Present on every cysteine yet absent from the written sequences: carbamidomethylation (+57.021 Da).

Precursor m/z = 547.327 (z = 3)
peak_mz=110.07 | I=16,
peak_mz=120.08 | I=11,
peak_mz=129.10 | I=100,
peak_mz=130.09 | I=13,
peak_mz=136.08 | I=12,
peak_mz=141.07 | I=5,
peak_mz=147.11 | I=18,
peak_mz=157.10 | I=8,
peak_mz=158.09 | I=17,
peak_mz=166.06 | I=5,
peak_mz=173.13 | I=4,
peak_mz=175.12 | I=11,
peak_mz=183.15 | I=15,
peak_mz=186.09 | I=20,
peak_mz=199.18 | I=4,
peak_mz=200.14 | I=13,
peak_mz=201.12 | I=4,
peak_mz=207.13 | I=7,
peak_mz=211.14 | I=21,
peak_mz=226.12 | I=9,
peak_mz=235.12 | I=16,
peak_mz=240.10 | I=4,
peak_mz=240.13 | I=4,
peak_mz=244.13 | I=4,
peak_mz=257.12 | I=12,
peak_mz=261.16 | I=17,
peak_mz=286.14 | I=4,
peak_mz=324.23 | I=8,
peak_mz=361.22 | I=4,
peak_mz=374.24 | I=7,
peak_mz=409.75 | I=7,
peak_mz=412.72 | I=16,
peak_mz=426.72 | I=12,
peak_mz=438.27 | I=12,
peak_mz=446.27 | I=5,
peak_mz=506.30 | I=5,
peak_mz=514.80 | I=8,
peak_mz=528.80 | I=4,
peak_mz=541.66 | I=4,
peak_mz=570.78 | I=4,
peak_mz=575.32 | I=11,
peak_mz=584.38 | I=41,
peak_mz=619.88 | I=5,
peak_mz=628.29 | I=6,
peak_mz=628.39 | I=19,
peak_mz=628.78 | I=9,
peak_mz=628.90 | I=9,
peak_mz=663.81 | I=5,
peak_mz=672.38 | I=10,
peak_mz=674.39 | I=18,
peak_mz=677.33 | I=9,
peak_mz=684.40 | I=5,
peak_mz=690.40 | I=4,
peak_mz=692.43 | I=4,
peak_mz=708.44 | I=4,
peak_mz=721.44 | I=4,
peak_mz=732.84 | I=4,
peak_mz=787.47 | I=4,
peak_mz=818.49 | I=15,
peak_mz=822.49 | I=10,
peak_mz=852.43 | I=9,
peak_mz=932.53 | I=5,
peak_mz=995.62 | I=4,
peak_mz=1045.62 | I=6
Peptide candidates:
1. NAAKPLLNPHPLINK [0.99]
PTMs: none
Molecular formula: C75H126N22O19
Matched intensity: 57%
Bond coverage: 11 of 14
Order taken from the database: N1-A2, P5-L6, P11-L12
Peak assignments:
- y1-H2O, 129.10
- y5, 584.38
- b2, 186.09
- y11²⁺, 628.39
- y1, 147.11
- y2, 261.16
- a2, 158.09
- Imm-H, 110.07
- y7, 818.49
- y1-NH3, 130.09
- internal-PLLN, 438.27
- b3, 257.12
- b8, 822.49
- internal-PLLNPH, 672.38
- y9-NH3²⁺, 514.80
- internal-PLL, 324.23
- y7²⁺, 409.75
- y3, 374.24
- y9, 1045.62
- y8, 932.53
- b10²⁺, 528.80
- y2-NH3, 244.13
- y12²⁺, 692.43
- y6, 721.44
- b3-NH3, 240.10
- p-NH3³⁺, 541.66
- y6²⁺, 361.22
- b7, 708.44

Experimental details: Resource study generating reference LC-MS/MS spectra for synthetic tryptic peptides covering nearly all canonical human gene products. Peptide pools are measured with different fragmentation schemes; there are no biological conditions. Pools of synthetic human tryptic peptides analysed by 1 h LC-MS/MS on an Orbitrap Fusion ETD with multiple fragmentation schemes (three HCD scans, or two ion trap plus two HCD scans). The sample: run type: standard. Fragmented by HCD. Sample: chemically synthesised peptides.